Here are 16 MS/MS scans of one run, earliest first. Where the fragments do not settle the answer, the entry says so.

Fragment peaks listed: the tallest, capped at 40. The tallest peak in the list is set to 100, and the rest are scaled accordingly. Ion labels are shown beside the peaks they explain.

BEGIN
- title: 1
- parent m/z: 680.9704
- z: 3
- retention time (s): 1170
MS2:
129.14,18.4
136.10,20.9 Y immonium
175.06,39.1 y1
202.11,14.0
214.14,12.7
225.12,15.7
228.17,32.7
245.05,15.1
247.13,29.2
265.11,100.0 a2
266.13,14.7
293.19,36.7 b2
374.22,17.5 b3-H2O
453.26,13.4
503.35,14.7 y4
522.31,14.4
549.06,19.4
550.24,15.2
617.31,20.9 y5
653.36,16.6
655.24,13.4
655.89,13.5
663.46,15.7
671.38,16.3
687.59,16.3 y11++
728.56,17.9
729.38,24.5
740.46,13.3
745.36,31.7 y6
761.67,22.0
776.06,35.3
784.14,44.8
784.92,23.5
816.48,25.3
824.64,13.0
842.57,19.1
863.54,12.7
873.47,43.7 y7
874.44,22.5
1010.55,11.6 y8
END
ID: EYVQFM(ox)ESHQQNVNDR as its M+1 isotope (confident)
Intensity explained: 38%; Bonds covered: 8 of 15; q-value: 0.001; Order taken from the database: E1-Y2, V3-F5, M6-S8, V13-D15

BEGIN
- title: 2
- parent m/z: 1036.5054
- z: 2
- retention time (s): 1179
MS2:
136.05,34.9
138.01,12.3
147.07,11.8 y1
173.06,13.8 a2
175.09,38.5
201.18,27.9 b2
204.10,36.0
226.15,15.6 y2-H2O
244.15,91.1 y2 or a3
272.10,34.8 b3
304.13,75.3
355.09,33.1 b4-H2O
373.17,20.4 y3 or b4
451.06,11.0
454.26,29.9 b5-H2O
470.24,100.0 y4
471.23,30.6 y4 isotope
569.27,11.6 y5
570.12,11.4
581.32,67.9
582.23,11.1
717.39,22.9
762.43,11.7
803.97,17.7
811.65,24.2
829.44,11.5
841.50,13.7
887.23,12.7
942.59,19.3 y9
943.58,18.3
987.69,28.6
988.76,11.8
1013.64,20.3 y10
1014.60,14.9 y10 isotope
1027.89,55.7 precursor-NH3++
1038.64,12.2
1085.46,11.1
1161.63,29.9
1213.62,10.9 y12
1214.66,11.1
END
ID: AEATVSGNQEAAGTNTVPEPK as its M+1 isotope (confident)
Intensity explained: 50%; Bonds covered: 8 of 20; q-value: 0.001; Order taken from the database: A1-E2, T4-Q9, E10-A11, G13-T16, P18-P20

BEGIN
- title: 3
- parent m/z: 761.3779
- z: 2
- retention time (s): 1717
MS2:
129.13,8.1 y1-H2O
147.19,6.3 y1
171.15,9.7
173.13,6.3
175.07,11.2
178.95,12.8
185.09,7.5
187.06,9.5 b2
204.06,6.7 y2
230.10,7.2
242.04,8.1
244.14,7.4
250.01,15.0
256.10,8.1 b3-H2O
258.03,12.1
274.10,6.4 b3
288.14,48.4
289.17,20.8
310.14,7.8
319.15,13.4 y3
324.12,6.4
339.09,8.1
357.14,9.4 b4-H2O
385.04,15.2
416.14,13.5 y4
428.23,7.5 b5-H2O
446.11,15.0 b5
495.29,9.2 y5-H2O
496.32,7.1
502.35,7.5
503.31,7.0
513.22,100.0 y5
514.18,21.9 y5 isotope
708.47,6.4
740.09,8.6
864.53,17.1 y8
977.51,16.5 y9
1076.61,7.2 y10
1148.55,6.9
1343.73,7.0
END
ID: GESTAVLSTYPPN(deam)GK (confident)
Intensity explained: 52%; Bonds covered: 10 of 14; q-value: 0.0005; Order taken from the database: G1-E2, T4-A5, S8-Y10

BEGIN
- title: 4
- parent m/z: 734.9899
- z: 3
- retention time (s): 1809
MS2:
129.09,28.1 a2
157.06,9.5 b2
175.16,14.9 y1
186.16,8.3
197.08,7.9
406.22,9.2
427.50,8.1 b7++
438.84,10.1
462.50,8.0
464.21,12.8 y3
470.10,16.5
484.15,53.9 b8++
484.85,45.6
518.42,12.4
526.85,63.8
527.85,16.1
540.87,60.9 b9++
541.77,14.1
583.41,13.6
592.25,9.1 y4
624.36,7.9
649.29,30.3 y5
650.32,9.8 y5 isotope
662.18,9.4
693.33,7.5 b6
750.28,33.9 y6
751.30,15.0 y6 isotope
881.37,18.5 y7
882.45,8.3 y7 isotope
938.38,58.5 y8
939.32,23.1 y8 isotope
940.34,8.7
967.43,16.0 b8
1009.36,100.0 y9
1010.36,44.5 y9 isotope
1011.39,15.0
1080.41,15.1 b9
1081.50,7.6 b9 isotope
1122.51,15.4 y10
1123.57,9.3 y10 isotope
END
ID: GVMMHHC(cam)NLIAGMTGQC(cam)ER as its M+1 isotope (confident)
Intensity explained: 70%; Bonds covered: 13 of 18; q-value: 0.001; Order taken from the database: G1-V2, M3-H6, C17-E18

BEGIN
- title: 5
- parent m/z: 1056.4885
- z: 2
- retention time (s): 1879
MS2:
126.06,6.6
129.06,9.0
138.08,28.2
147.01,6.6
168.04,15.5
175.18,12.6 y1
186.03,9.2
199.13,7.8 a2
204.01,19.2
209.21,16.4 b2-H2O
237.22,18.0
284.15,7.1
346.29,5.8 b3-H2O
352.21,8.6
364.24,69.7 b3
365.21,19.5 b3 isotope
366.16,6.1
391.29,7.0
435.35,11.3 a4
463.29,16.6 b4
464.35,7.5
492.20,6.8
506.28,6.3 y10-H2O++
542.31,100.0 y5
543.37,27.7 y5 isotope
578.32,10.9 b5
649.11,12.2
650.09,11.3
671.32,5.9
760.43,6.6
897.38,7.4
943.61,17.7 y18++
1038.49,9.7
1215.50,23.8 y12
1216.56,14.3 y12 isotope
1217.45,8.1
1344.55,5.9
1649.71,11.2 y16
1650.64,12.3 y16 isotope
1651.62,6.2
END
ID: ILHVN(deam)GFN(deam)GEGGEEDPQAAR (probable)
Intensity explained: 63%; Bonds covered: 7 of 19; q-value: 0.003; Order taken from the database: G6-N8, G9-D15, P16-A19

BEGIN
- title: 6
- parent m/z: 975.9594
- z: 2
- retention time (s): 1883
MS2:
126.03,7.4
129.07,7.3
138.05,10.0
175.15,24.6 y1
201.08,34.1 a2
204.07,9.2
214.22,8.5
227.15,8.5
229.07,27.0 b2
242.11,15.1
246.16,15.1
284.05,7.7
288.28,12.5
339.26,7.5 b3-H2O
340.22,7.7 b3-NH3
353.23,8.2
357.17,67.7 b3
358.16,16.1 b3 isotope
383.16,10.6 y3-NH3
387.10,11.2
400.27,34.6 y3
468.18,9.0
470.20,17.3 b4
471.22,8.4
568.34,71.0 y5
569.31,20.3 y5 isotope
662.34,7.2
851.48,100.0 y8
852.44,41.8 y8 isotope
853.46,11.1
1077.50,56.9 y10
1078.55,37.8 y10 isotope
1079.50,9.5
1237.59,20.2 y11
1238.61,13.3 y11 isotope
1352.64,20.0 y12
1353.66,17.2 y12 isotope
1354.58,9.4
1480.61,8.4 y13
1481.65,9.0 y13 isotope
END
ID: DLQLQDC(cam)PEPGEPAPQR as its M+1 isotope (confident)
Intensity explained: 79%; Bonds covered: 10 of 16; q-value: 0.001; Order taken from the database: D1-L2, P8-E9, P10-E12, P13-A14, P15-Q16

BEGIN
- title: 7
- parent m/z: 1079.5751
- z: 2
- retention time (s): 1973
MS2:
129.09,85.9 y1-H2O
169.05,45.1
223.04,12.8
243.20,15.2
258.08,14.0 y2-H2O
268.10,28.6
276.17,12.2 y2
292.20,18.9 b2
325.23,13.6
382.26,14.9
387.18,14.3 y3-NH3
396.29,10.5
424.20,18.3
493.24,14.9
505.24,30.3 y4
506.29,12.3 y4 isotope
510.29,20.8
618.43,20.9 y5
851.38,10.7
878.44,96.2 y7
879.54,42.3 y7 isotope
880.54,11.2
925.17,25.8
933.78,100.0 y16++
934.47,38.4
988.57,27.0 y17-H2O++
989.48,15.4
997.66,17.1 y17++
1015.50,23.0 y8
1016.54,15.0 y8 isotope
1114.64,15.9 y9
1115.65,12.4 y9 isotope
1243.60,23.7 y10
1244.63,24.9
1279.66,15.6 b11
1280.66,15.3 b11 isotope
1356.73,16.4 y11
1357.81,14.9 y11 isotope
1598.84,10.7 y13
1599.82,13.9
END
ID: YKPAVNQIEVHPYLTQEK as its M+1 isotope (confident)
Intensity explained: 66%; Bonds covered: 11 of 17; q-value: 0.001; Order taken from the database: P3-V5, N6-Q7, P12-Y13, T15-Q16, E17-K18

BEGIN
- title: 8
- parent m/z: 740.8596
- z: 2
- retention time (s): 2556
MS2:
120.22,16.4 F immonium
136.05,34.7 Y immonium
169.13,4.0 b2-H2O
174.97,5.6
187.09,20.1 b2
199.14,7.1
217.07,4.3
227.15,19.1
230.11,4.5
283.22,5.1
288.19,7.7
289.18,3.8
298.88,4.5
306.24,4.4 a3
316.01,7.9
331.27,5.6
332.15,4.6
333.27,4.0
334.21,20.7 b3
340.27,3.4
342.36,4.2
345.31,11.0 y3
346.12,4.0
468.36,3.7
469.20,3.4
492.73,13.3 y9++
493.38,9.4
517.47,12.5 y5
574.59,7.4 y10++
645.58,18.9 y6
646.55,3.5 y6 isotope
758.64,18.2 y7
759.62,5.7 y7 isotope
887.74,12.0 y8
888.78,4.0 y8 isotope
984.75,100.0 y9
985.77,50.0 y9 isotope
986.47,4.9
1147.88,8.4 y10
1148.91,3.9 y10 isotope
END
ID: EGFYPEIQGN(deam)VAR (probable)
Intensity explained: 76%; Bonds covered: 8 of 12; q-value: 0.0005; Order taken from the database: E1-G2, G9-N10, V11-R13

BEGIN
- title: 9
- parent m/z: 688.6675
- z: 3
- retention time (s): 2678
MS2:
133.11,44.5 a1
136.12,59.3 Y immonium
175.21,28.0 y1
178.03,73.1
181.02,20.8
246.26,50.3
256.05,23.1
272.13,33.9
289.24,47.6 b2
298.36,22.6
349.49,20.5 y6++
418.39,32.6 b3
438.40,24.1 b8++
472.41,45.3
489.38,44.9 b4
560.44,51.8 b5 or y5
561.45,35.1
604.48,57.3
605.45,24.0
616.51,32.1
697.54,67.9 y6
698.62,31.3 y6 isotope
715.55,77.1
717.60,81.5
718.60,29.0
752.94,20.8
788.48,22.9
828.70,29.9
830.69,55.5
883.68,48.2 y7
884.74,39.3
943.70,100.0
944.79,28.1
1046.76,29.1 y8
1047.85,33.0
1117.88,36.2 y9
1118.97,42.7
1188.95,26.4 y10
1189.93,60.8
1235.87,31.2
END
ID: C(cam)QEAATTIAAYWHGTQVR as its M+1 isotope (confident)
Intensity explained: 36%; Bonds covered: 9 of 17; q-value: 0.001; Order taken from the database: C1-Q2, A5-I8, H13-V17

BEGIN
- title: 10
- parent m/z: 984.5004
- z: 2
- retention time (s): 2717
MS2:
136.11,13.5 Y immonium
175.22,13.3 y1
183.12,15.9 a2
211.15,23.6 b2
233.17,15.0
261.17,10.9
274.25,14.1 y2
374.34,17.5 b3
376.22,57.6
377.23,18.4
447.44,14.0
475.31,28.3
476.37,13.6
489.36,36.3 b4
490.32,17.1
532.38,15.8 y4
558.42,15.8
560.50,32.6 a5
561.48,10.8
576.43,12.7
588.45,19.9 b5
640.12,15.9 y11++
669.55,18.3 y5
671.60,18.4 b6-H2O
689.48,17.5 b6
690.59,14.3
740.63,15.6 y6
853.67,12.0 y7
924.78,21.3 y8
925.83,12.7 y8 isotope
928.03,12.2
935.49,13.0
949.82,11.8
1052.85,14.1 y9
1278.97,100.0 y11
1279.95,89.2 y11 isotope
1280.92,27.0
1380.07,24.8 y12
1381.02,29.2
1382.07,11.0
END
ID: LPYDVTPEQALAHEEVR as its M+1 isotope (confident)
Intensity explained: 63%; Bonds covered: 13 of 16; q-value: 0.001; Order taken from the database: L1-P2, P7-E8

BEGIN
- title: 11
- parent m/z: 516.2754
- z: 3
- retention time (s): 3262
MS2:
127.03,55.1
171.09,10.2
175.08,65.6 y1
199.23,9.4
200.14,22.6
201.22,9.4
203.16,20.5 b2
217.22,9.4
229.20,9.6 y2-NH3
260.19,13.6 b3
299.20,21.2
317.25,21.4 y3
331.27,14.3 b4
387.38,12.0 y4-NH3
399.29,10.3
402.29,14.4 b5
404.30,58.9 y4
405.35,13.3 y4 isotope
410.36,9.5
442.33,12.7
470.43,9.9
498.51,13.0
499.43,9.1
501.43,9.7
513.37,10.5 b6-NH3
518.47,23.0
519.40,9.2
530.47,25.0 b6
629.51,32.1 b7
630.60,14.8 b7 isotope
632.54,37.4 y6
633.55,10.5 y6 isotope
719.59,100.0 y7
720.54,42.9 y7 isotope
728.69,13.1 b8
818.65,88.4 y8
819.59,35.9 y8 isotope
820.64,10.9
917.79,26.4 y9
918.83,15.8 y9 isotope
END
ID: AMGAAQVVVSDLSAAR as its M+1 isotope (confident)
Intensity explained: 73%; Bonds covered: 12 of 15; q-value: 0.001; Order taken from the database: A1-M2, D11-L12

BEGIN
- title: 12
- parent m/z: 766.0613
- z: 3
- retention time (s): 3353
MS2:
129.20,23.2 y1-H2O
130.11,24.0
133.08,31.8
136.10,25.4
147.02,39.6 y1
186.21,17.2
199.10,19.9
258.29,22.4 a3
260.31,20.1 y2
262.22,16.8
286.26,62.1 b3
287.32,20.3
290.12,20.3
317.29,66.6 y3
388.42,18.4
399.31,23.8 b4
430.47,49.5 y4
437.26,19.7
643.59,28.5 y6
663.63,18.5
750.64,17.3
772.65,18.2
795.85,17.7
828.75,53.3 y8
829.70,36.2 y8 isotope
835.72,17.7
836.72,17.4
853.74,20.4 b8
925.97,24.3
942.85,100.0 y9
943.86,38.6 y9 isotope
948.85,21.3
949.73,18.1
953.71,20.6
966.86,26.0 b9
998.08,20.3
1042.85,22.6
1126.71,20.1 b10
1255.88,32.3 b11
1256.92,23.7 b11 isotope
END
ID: N(deam)GLLTEHSIC(cam)EVNGQNVIGLK (confident)
Intensity explained: 61%; Bonds covered: 13 of 20; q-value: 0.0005; Order taken from the database: N1-L3, T5-S8, G14-Q15, N16-V17

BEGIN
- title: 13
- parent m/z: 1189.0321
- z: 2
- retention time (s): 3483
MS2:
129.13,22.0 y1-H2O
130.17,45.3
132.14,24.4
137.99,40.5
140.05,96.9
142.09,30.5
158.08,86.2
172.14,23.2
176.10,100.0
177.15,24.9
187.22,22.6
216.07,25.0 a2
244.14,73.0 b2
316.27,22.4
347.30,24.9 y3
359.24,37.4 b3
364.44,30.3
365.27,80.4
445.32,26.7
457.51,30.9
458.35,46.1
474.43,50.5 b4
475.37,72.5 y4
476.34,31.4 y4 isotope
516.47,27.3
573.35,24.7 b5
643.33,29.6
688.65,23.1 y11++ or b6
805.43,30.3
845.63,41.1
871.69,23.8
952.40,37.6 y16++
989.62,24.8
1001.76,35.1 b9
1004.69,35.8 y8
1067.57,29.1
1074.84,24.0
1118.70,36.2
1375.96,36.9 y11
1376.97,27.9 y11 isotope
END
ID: GWDDVDAEIEEIREEDQAEK as its M+1 isotope (probable)
Intensity explained: 36%; Bonds covered: 8 of 19; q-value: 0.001; Order taken from the database: G1-W2, D6-I9, E10-I12, R13-D16, A18-K20

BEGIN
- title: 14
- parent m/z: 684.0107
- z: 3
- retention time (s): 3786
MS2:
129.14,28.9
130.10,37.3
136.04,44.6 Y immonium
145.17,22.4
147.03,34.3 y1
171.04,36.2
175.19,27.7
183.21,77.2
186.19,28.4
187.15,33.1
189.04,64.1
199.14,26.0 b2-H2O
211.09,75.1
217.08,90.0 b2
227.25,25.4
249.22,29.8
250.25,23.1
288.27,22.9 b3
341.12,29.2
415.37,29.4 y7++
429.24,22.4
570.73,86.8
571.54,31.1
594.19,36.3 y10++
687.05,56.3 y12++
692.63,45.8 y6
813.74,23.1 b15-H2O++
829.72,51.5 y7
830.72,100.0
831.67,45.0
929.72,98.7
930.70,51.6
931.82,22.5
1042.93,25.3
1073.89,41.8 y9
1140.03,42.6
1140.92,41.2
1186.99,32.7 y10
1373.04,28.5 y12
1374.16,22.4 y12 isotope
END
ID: TN(deam)ANYISVLDEHGVEIFK (possible)

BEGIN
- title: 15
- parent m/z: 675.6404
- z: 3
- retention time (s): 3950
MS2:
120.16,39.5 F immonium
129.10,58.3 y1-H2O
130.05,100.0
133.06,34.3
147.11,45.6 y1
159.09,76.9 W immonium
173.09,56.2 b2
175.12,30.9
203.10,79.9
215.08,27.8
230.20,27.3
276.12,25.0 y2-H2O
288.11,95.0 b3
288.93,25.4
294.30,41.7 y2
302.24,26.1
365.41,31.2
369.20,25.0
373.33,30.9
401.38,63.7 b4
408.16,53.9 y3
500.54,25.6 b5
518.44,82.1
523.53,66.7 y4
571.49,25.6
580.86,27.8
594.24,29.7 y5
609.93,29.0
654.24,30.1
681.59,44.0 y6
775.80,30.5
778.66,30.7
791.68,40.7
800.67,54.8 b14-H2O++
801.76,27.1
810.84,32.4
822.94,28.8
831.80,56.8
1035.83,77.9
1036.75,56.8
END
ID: DGDLVDWWTQQSAN(deam)NFK (probable); alternatively DGDLVDWWTQQSANN(deam)FK (unlikely)
Localization is not certain.
Intensity explained: 43%; Bonds covered: 10 of 16; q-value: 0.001; Order taken from the database: D1-G2, D6-Q11

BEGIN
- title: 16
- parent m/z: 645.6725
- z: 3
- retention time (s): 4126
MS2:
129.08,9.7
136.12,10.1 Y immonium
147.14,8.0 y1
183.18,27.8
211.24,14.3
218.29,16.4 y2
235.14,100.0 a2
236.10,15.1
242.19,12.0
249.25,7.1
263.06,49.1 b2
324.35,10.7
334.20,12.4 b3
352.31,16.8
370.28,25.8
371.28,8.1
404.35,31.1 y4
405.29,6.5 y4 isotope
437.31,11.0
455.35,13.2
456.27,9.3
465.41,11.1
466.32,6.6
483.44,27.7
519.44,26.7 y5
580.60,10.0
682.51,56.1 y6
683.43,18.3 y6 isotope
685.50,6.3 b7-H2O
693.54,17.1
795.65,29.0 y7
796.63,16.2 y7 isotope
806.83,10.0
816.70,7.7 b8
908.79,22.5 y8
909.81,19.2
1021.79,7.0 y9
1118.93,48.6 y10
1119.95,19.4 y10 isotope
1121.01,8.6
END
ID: DFAPGSQLPILLYDGEAK as its M+1 isotope (confident)
Intensity explained: 63%; Bonds covered: 11 of 17; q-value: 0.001; Order taken from the database: D1-F2, P4-L8, G15-E16

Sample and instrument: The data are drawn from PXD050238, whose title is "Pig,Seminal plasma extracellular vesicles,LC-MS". Taxonomy: Sus scrofa domesticus. The sample: strain: Yorkshire; material: seminal plasma extracellular vesicles; extract: ultracentrifugation-isolated vesicles, urea lysis, FASP trypsin digest. The enzyme used for digestion was trypsin. How were the spectra acquired? On Orbitrap Fusion, using HCD. Fragments were measured at unit resolution, so match them within 0.5 m/z.